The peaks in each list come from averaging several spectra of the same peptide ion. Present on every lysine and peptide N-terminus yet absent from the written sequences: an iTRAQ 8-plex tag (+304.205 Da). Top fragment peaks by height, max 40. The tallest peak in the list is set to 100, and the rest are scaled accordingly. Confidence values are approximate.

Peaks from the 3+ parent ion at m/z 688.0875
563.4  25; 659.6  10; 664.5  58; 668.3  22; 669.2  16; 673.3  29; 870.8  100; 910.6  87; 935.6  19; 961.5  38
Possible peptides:
  TEEGKPLVLNVVR [low]
Annotated peaks: 664.5 (b3+), 673.3 (b7-H2O++), 935.6 (b12-H2O++)

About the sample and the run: Species sampled: Arabidopsis thaliana. Ions fragmented via CID. Expect fragment mass errors of up to 0.5 m/z.